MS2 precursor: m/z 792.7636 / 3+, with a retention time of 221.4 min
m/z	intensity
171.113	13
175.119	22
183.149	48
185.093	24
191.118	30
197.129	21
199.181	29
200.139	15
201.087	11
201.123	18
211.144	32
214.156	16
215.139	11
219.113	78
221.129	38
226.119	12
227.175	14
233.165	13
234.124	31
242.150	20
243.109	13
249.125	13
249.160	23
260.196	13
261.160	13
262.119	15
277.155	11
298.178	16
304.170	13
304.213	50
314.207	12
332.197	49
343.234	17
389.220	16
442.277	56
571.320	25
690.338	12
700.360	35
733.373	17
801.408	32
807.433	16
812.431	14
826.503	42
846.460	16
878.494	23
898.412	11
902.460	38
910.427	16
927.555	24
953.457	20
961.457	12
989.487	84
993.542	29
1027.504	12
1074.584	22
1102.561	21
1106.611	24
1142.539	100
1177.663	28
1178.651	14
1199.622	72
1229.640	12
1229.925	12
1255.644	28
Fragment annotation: y9 989.487, y11 1199.622, y4 442.277, int FLA 332.197, y8 902.460, y6 700.360, y7 801.408, b8 993.542, b10 1177.663, y5 571.320, b9 1106.611, y1 175.119, y10 1102.561, b7 846.460, int PLS 298.178, b2 200.139, y5-H2O 2+ 277.155
Sequence: AKYEQLLFLAPLSTTEEPLGR
P(correct): 0.99
PTMs: none
Formula: C109H174N26O33
Precursor mass error: -2.0 ppm
Matched intensity: 35%
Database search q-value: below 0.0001
Measured neutral mass: 2375.269 Da
Order not shown by the fragments: A1-K2, Y3-L7, P18-G20

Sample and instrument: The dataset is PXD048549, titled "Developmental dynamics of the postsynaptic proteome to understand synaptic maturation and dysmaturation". Species in the dataset: Callithrix jacchus and Mus musculus. Recorded for this sample: health: normal; time: adult; extract: postsynaptic density fraction. Proteins were proteolysed with trypsin. Instrument used: Q Exactive HF-X. Fragmentation used: HCD.